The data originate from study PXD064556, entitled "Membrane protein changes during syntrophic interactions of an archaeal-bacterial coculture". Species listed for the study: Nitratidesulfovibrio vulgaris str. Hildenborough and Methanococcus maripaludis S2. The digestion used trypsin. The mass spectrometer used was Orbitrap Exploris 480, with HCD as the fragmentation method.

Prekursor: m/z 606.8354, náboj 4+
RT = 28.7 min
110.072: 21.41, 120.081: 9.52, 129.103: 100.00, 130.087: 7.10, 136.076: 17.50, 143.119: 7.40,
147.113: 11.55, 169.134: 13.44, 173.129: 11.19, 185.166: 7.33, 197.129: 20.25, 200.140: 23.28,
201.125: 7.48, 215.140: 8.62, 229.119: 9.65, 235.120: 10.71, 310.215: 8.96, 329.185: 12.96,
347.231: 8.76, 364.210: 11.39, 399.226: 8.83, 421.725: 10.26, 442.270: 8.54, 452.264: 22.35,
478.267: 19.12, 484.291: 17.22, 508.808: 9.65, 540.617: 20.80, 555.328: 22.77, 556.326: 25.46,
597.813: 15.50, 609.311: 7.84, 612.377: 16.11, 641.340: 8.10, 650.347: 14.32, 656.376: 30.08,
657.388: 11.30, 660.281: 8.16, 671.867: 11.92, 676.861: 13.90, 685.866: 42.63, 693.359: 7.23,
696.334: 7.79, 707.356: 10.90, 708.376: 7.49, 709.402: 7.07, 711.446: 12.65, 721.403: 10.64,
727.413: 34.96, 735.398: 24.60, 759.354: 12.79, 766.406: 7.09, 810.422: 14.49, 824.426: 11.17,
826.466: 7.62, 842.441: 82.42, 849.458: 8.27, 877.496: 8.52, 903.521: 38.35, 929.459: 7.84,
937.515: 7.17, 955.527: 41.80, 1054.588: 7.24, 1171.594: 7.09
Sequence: AKELGLVDKDETAVLDATAHSLK - very strong, 99%
Mods: none
Molecular formula: C105H178N28O37
Bonds covered: 16 of 22
Protein: Threonine synthase (thrC, Q726E3)
Position in protein: 386-408
Species: Nitratidesulfovibrio vulgaris
Residues whose order the peaks leave open: A1-K2, G5-L6, K9-T12, S21-L22
Fragment ions:
  147.113 y1
  347.231 y3
  484.291 y4
  555.328 y5
  656.376 y6
  727.413 y7
  364.210 y7^2
  842.441 y8
  421.725 y8^2
  955.527 y9
  478.267 y9^2
  1054.588 y10
  200.140 b2
  329.185 b3
  442.270 b4
  612.377 b6
  711.446 b7
  826.466 b8
  650.347 b12^2
  685.866 b13^2
  735.398 b14^2
  849.458 b16^2
  693.359 b20^3
  129.103 y1-H2O
  130.087 y1-NH3
  709.402 y7-H2O
  824.426 y8-H2O
  937.515 y9-H2O
  641.340 b12-H2O^2
  676.861 b13-H2O^2
  173.129 SL-CO internal
  201.125 SL internal
  229.119 LD internal
  399.226 AVLD internal
  110.072 H immonium